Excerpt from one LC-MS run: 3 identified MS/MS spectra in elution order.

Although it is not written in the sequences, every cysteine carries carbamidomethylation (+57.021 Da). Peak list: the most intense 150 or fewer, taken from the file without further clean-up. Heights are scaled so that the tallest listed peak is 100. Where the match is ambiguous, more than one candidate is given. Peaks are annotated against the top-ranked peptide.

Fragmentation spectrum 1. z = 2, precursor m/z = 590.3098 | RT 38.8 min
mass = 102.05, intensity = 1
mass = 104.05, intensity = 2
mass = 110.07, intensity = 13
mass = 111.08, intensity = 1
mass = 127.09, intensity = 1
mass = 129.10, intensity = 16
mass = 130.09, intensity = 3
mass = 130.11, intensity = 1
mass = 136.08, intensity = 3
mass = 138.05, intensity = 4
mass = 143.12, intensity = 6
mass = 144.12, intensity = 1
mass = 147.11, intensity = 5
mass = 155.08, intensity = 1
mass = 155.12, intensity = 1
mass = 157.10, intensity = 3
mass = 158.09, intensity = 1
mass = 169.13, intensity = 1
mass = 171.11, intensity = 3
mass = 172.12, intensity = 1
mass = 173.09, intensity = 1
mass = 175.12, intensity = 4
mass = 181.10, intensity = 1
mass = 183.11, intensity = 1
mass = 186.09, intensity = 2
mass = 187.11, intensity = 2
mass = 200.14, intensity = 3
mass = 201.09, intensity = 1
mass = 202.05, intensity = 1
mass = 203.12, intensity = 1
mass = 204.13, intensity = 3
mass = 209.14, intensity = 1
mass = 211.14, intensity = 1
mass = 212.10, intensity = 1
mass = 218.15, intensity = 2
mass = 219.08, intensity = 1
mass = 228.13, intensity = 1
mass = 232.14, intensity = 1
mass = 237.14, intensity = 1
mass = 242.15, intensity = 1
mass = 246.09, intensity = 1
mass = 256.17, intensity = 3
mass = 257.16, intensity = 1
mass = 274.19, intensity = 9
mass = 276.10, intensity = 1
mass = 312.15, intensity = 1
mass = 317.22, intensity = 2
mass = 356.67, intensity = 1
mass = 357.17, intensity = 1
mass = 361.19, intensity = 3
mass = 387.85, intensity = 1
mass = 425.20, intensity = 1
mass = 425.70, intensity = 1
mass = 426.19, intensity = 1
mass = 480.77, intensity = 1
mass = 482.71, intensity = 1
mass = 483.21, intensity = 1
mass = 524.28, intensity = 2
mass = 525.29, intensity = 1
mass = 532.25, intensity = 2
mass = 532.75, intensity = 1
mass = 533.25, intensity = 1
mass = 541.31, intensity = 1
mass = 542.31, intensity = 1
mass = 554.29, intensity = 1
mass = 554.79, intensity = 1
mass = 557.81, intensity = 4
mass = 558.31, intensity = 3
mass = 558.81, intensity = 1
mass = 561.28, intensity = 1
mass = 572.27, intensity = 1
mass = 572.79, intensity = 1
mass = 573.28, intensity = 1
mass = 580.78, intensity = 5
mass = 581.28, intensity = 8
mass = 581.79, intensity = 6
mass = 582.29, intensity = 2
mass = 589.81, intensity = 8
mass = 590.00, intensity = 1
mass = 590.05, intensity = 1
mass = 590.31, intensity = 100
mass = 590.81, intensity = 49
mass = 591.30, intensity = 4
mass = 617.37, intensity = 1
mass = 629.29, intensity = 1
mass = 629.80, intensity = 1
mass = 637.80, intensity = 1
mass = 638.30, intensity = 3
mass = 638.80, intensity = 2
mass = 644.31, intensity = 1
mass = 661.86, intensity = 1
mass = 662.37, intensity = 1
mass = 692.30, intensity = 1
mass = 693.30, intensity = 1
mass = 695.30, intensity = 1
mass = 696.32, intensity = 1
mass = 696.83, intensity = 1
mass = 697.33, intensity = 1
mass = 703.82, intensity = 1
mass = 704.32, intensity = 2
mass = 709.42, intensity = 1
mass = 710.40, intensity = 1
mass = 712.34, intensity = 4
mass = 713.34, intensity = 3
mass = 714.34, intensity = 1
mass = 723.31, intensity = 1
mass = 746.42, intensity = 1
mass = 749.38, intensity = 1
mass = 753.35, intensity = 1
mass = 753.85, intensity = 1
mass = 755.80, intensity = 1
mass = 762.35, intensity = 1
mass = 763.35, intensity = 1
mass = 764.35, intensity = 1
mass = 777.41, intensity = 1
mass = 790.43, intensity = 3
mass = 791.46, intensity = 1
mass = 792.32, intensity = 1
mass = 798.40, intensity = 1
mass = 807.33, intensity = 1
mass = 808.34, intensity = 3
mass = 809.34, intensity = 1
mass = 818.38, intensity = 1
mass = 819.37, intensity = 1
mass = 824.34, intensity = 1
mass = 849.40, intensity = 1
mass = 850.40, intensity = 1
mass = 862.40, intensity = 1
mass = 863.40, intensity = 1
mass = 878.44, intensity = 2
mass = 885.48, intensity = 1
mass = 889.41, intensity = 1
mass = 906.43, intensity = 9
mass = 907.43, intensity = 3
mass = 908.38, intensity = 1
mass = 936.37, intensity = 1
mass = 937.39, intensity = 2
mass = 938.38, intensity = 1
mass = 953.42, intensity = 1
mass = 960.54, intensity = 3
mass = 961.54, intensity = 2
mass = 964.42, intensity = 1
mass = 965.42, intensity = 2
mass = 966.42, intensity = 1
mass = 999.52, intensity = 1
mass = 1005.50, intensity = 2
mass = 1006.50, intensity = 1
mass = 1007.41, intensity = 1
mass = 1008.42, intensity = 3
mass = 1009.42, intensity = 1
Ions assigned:
147.11: y1
204.13: y2
317.22: y3
561.28: y5
790.43: y7
960.54: y9
480.77: y9++
554.29: y10++
219.08: b2
276.10: b3
862.40: b8
129.10: y1-H2O
130.09: y1-NH3
187.11: y2-NH3
155.08: b2-CH4SO
212.10: b3-CH4SO
557.81: prec-CH4SO++
589.81: prec++
102.05: Imm-E
104.05: Imm-M
130.11: y1-H2O M+1
554.79: y10++ M+1
558.31: prec-CH4SO++ M+1
558.81: prec-CH4SO++ M+2
590.31: prec++ M+1
590.81: prec++ M+2
961.54: y9 M+1
Best match: AM[+15.9949]GITKEDIGK selected as M+1 90%
Mods: oxidation on M2; Cleavages seen: 8 of 10

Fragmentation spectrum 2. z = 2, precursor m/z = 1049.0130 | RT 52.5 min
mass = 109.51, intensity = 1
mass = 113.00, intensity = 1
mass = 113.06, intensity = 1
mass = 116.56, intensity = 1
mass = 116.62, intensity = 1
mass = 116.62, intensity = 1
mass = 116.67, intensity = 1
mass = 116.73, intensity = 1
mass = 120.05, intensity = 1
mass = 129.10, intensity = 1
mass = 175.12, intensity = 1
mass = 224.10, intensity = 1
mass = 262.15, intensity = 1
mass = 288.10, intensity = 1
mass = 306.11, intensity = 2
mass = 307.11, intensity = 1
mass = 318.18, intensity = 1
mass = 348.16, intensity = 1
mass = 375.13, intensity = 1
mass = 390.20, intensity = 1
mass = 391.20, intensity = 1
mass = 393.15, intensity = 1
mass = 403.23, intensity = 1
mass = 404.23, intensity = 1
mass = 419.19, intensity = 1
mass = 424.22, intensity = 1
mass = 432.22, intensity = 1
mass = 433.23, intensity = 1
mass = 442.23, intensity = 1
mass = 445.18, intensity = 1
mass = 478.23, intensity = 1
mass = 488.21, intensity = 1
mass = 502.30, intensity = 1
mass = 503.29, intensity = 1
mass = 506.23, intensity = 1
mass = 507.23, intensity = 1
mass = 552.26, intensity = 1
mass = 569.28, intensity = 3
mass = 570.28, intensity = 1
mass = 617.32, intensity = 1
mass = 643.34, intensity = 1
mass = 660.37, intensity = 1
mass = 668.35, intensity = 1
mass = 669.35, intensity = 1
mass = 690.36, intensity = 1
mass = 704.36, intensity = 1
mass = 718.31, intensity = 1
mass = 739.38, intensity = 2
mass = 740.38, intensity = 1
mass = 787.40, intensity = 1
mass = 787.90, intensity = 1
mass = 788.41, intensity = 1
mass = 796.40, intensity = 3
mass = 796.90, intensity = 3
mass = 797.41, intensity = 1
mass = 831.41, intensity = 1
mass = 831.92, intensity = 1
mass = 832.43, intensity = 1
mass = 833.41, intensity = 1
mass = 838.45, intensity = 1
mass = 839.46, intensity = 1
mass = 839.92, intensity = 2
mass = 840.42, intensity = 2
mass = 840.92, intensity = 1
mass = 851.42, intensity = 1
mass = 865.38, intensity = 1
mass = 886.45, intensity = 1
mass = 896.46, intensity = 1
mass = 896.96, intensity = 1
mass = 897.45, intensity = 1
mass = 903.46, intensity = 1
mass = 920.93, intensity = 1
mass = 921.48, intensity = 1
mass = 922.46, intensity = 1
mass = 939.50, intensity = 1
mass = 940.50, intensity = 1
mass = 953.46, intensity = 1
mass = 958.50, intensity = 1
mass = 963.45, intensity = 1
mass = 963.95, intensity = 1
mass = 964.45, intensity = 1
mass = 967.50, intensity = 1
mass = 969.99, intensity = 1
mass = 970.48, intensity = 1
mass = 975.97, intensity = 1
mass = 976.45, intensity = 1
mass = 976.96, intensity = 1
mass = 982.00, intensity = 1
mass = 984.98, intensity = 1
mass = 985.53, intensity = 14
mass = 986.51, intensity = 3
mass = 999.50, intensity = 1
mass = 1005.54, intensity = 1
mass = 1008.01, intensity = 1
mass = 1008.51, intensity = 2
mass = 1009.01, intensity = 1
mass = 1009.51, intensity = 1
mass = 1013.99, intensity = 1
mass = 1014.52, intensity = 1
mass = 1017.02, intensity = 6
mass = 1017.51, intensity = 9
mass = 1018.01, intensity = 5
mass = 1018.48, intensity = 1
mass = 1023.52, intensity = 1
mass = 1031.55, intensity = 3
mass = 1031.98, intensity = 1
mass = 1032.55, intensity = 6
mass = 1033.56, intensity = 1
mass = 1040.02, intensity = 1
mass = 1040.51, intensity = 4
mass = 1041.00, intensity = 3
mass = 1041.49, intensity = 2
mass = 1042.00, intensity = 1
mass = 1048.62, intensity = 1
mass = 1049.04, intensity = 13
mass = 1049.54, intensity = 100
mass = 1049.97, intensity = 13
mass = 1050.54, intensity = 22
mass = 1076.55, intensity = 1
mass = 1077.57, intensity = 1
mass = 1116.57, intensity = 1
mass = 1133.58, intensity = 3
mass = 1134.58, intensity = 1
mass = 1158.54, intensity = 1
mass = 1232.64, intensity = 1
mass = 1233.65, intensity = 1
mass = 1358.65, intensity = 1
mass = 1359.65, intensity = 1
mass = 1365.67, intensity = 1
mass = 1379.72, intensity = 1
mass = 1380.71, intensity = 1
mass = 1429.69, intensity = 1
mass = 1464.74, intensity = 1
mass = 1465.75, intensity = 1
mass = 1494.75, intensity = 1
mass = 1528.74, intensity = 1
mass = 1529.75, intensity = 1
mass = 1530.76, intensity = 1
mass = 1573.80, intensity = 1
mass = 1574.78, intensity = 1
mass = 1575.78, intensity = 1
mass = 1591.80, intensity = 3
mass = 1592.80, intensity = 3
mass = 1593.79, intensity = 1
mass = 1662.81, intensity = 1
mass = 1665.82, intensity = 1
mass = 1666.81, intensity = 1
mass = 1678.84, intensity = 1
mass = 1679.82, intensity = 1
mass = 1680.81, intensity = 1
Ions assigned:
318.18: y3
432.22: y4
569.28: y5
668.35: y6
739.38: y7
838.45: y8
939.50: y9
1076.55: y10
1133.58: y11
1232.64: y12
1379.72: y13
690.36: y13++
1494.75: y14
1591.80: y15
796.40: y15++
1678.84: y16
839.92: y16++
896.46: y17++
969.99: y18++
306.11: b3
419.19: b4
506.23: b5
718.31: b7
865.38: b8
964.45: b9
1158.54: b11
1358.65: b13
1429.69: b14
1528.74: b15
1665.82: b16
833.41: b16++
975.97: b19++
129.10: y1-H2O
552.26: y5-NH3
921.48: y9-H2O
922.46: y9-NH3
1116.57: y11-NH3
1573.80: y15-H2O
1574.78: y15-NH3
787.40: y15-H2O++
787.90: y15-NH3++
831.41: y16-NH3++
288.10: b3-H2O
488.21: b5-H2O
1365.67: b14-CH4SO
391.20: a4
478.23: a5
1017.02: prec-CH4SO++
1040.02: prec-H2O++
1040.51: prec-NH3++
348.16: internal SM[+15.9949]I
307.11: b3 M+1
433.23: y4 M+1
507.23: b5 M+1
570.28: y5 M+1
669.35: y6 M+1
796.90: y15++ M+1
797.41: y15++ M+2
831.92: y16-NH3++ M+1
839.46: y8 M+1
840.42: y16++ M+1
840.92: y16++ M+2
896.96: y17++ M+1
940.50: y9 M+1
970.48: y18++ M+1
1017.51: prec-CH4SO++ M+1
1018.01: prec-CH4SO++ M+2
1041.00: prec-NH3++ M+1
1134.58: y11 M+1
1233.65: y12 M+1
1359.65: b13 M+1
1529.75: b15 M+1
1530.76: b15 M+2
1575.78: y15-NH3 M+1
1592.80: y15 M+1
1666.81: b16 M+1
Best match: ASM[+15.9949]ISPDFVGHTVAVHNGNK 99%
Mods: oxidation on M3; Mass error: +0.2 ppm; Cleavages seen: 17 of 19

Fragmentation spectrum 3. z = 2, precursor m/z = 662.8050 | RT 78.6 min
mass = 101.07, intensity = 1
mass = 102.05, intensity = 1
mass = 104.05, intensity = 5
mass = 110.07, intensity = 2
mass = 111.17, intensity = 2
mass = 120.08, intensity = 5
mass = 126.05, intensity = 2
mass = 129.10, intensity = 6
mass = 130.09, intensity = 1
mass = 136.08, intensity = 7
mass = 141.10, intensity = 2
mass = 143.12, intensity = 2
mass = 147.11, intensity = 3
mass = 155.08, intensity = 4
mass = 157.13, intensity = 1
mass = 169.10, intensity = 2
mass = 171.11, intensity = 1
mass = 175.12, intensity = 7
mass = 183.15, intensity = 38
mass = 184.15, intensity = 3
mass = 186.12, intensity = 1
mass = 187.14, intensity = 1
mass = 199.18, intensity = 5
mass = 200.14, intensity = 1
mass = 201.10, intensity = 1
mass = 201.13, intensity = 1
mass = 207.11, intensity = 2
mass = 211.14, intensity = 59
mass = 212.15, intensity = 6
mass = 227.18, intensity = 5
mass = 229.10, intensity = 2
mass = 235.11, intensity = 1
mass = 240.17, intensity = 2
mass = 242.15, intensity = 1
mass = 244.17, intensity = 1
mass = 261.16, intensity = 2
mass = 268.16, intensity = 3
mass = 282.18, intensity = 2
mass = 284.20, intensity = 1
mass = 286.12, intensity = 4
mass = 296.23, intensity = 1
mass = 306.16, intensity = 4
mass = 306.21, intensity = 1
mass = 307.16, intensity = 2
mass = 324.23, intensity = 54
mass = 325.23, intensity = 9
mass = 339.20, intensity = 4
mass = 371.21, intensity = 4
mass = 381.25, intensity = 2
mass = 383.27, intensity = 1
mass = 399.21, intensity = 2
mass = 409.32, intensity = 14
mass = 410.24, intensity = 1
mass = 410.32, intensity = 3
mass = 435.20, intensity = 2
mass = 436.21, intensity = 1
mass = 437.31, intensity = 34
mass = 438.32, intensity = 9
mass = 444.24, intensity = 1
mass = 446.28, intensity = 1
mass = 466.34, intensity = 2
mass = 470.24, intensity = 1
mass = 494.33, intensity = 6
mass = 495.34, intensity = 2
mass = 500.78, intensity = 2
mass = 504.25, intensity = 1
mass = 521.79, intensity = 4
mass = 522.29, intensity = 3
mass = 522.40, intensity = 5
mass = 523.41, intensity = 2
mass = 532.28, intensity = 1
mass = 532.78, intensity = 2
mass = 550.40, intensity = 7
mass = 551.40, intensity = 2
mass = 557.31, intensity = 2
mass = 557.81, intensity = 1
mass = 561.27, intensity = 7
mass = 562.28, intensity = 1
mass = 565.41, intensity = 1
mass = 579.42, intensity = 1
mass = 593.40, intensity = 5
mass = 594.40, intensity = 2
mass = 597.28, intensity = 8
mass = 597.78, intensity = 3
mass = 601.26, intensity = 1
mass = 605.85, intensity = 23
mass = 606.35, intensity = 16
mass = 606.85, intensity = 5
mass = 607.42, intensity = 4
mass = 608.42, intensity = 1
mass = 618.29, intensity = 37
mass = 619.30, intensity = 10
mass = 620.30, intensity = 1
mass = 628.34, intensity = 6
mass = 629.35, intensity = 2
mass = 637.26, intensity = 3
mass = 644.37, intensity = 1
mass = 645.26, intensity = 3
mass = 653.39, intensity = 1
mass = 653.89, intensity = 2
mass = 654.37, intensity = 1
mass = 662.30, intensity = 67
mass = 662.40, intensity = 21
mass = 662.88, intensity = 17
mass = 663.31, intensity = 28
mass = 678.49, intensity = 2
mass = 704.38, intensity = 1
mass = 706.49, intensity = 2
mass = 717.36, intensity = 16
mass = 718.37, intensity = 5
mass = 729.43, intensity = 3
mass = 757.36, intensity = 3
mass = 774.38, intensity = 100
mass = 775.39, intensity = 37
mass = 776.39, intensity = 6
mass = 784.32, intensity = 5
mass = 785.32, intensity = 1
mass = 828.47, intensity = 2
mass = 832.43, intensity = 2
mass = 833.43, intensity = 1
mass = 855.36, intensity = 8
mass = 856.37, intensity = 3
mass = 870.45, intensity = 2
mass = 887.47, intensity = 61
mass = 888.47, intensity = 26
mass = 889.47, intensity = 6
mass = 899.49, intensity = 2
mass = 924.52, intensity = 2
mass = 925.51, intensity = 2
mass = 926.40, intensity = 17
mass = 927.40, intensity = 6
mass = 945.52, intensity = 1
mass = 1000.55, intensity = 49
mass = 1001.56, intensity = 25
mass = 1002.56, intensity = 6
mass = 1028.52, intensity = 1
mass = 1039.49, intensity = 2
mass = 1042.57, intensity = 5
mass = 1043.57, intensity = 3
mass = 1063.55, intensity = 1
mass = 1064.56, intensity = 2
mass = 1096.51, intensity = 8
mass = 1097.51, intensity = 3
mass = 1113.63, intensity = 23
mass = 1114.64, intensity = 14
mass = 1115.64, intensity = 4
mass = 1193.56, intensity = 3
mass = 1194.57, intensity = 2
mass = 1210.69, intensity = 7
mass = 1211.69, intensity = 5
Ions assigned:
175.12: y1
306.16: y2
435.20: y3
637.26: y5
784.32: y6
855.36: y7
926.40: y8
1039.49: y9
1096.51: y10
1193.56: y11
597.28: y11++
229.10: b2
286.12: b3
399.21: b4
470.24: b5
757.36: b8-H2O
201.10: a2
371.21: a4
102.05: Imm-E
104.05: Imm-M
120.08: Imm-F
436.21: y3 M+1
597.78: y11++ M+1
785.32: y6 M+1
856.37: y7 M+1
927.40: y8 M+1
1097.51: y10 M+1
1194.57: y11 M+1
Best match: MPGIAAFSDEMR 90%
Mods: none; Mass error: +0.2 ppm; Cleavages seen: 10 of 11
Probably mixed in: IPILLGVGGNNTR, 2+, precursor 662.39. Ions: b2 211.14, b3 324.23, b4 437.31, y4 504.25, b5 550.40, y5 561.27, b6 607.42, y6 618.29, b7 706.49, y7 717.36, y8 774.38, y9 887.47, y10 1000.55, y11 1113.63, y12 1210.69

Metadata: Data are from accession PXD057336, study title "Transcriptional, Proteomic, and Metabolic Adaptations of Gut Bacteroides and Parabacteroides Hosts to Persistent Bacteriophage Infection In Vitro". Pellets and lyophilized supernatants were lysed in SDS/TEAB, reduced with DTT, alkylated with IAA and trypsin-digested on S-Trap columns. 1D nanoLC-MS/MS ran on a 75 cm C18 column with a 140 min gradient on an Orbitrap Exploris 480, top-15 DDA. Proteins were digested with trypsin. Run on Orbitrap Exploris 480, fragmented with HCD.